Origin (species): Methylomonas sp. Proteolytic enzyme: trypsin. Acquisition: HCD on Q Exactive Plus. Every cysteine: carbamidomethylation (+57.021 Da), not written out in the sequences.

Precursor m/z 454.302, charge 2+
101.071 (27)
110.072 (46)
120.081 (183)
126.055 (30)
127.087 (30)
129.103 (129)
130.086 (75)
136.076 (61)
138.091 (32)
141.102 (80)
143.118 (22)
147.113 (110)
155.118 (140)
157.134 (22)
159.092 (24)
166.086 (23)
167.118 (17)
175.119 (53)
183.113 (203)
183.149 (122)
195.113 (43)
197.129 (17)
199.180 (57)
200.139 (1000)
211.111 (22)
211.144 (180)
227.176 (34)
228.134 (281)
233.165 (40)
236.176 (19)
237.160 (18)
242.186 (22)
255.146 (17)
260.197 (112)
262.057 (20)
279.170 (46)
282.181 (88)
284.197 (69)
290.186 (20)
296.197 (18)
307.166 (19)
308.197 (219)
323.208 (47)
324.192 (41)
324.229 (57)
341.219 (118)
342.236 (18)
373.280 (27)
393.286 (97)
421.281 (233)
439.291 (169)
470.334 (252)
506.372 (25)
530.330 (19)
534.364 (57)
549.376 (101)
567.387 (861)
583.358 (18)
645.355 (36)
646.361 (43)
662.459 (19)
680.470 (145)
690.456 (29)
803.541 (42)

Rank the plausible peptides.
NLLPPLLK [99%]

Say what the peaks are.
129.103 is y1-H2O+, 130.086 is y1-NH3+, 147.113 is y1+, 167.118 is internal-PP-CO, 183.149 is internal-LP-CO, 195.113 is internal-PP, 199.180 is internal-LL-CO, 200.139 is a2+, 211.144 is internal-LP, 227.176 is internal-LL, 228.134 is b2+, 242.186 is y2-H2O+, 260.197 is y2+, 284.197 is y5++, 308.197 is internal-LPP, 323.208 is b3-H2O+, 324.192 is b3-NH3+, 324.229 is internal-LLP, 341.219 is b3+, 373.280 is y3+, 421.281 is internal-LLPP, 470.334 is y4+, 567.387 is y5+, 680.470 is y6+

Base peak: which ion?
You are looking at a2+ at m/z 200.139, which corresponds to the first 2 residues (NL), charge 1+, minus CO.